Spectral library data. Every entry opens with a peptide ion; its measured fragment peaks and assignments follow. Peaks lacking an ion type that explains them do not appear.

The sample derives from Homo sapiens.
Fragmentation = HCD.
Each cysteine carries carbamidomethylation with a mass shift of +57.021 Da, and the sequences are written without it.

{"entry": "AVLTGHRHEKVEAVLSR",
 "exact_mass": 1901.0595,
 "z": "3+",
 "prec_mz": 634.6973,
 "mz": [110.072, 143.119, 158.093, 171.114, 175.120, 187.145, 201.125, 215.141, 284.198, 375.237, 545.345, 565.323, 577.993, 605.849, 606.338, 674.388, 679.376, 730.914, 750.904, 759.418, 773.459, 801.436, 809.948, 866.495, 872.488, 901.553],
 "intensity": [118, 993, 87, 640, 648, 85, 110, 404, 82, 90, 658, 363, 125, 176, 103, 733, 142, 149, 125, 598, 703, 142, 999, 826, 123, 315],
 "ion": ["imm H", "a2", "y1-17", "b2", "y1", "int. LT-28", "int. LS", "int. LT", "b3", "y3", "y5", "b10(2+)", "y15(3+)", "b11-18(2+)", "b11-17(2+)", "y6", "b12(2+)", "y12(2+)", "y13-17(2+)", "y13(2+)", "y7", "y14-17(2+)", "y14(2+)", "y15(2+)", "b8", "y8"]}
Chance of being right: 99%

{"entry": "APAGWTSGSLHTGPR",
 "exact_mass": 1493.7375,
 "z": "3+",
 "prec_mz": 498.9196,
 "mz": [110.072, 141.102, 159.092, 161.092, 169.097, 171.076, 175.119, 189.087, 216.114, 222.123, 226.118, 240.134, 244.108, 269.161, 272.172, 275.148, 284.153, 288.134, 297.157, 315.145, 329.192, 340.696, 345.155, 403.717, 412.198, 412.721, 416.192, 430.240, 447.232, 455.239, 456.238, 475.241, 483.232, 506.762, 513.246, 549.288, 567.299, 590.798, 591.290, 599.801, 619.305, 628.311, 654.825, 663.831, 680.383, 712.357, 767.417, 806.429, 824.437, 893.461, 894.450, 911.468, 994.503, 1012.516],
 "intensity": [235, 999, 531, 41, 907, 62, 51, 40, 174, 45, 194, 145, 298, 44, 49, 115, 232, 51, 106, 134, 296, 39, 54, 39, 59, 138, 60, 725, 95, 104, 361, 933, 61, 674, 40, 49, 581, 98, 102, 188, 231, 555, 181, 574, 155, 71, 159, 52, 528, 108, 57, 920, 82, 686],
 "ion": ["imm H", "a2", "imm W", "int. TS-28", "b2", "int. TS-18", "y1", "int. TS", "int. GW-28", "b3-18", "int. PAG", "b3", "int. GW", "a4", "y2", "y5-18(2+)", "y5(2+)", "int. WT", "b4", "int. AGW", "y3", "y6(2+)", "int. GWT", "y8-18(2+)", "int. PAGW", "y8(2+)", "int. AGWT", "y4", "y9-18(2+)", "a5", "y9(2+)", "y14(3+)", "b5", "y10(2+)", "int. PAGWT", "y5-18", "y5", "y11-18(2+)", "y11-17(2+)", "y11(2+)", "y12-18(2+)", "y12(2+)", "y13-18(2+)", "y13(2+)", "y6", "y14(2+)", "y7", "y8-18", "y8", "y9-18", "y9-17", "y9", "y10-18", "y10"]}
Chance of being right: 99%

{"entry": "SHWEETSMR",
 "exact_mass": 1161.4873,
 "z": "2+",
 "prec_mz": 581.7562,
 "mz": [110.072, 175.121, 197.105, 207.089, 225.100, 411.181, 494.243, 538.239, 540.225, 623.290, 752.329, 921.390, 938.412],
 "intensity": [138, 92, 140, 26, 783, 138, 82, 134, 18, 113, 317, 19, 999],
 "ion": ["imm H", "y1", "a2", "b2-18", "b2", "b3", "y4", "y8(2+)", "b4", "y5", "y6", "y7-17", "y7"]}
Chance of being right: 99%

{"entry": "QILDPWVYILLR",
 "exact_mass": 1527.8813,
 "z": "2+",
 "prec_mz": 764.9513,
 "mz": [159.092, 175.119, 214.156, 224.140, 225.123, 229.119, 242.150, 256.145, 284.140, 288.203, 337.224, 338.207, 355.238, 383.209, 399.167, 401.289, 452.252, 470.262, 514.370, 530.323, 546.276, 550.288, 677.436, 736.367, 755.944, 772.442, 776.505, 962.590, 1042.611, 1059.638, 1174.666, 1287.749],
 "intensity": [23, 52, 406, 94, 39, 95, 184, 87, 81, 30, 66, 75, 34, 50, 30, 55, 263, 44, 53, 158, 11, 28, 228, 26, 217, 11, 172, 88, 11, 999, 251, 371],
 "ion": ["imm W", "y1", "a2", "b2-18", "b2-17", "int. LD", "b2", "int. PW-28", "int. PW", "y2", "b3-18", "b3-17", "b3", "int. PWV", "int. DPW", "y3", "b4-18", "b4", "y4", "y8(2+)", "int. PWVY", "b5-17", "y5", "b6-17", "precursor-18(2+)", "int. PWVYIL", "y6", "y7", "y8-17", "y8", "y9", "y10"]}
Chance of being right: 90%
Other possibilities: QILDPWVYLLLR, probability 10%

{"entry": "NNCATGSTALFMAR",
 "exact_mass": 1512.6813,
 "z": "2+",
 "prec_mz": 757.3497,
 "mz": [120.081, 133.043, 158.093, 175.120, 204.081, 212.067, 229.094, 232.076, 246.156, 275.080, 333.126, 372.097, 377.196, 389.125, 524.264, 637.348, 708.386, 809.434, 896.466, 953.488, 1054.536, 1107.560, 1125.574, 1285.604],
 "intensity": [176, 283, 40, 385, 49, 257, 419, 72, 57, 52, 50, 87, 184, 300, 219, 59, 150, 181, 192, 896, 999, 63, 631, 353],
 "ion": ["imm F", "imm C(cam)", "y1-17", "y1", "int. CA-28", "b2-17", "b2", "int. CA", "y2", "int. NC", "int. CAT", "b3-17", "y3", "b3", "y4", "y5", "y6", "y7", "y8", "y9", "y10", "y11-18", "y11", "y12"]}
Chance of being right: 99%